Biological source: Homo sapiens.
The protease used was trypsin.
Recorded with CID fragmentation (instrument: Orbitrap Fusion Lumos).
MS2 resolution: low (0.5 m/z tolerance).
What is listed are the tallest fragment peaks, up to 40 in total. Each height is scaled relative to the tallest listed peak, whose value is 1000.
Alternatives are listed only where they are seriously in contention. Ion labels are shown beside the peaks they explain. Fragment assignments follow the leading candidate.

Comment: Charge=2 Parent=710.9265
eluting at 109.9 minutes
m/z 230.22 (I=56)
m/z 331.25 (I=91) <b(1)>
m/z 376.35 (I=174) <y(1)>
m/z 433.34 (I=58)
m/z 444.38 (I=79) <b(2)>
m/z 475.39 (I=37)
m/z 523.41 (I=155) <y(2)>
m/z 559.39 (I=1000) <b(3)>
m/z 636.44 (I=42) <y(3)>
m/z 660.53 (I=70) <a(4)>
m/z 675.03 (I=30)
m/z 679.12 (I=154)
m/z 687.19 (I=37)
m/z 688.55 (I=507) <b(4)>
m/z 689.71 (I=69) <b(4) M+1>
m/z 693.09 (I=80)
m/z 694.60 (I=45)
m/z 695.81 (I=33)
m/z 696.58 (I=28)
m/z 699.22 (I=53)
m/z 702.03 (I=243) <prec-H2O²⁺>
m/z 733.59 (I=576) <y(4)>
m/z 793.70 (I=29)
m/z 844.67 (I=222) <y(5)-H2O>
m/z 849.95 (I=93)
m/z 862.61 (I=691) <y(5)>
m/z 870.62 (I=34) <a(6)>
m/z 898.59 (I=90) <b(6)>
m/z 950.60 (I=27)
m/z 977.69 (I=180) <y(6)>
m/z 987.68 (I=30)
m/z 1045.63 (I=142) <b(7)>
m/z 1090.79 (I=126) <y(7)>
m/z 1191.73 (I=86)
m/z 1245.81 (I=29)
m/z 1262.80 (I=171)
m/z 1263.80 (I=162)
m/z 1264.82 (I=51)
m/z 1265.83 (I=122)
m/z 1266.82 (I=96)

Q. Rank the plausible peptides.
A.
#1 [TMT6plex]-TIDEPIFK[TMT6plex] - confident

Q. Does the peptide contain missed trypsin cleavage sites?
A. No.

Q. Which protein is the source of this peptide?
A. Pseudouridylate synthase PUS7L (PUS7L, Q9H0K6), residues 49 to 56.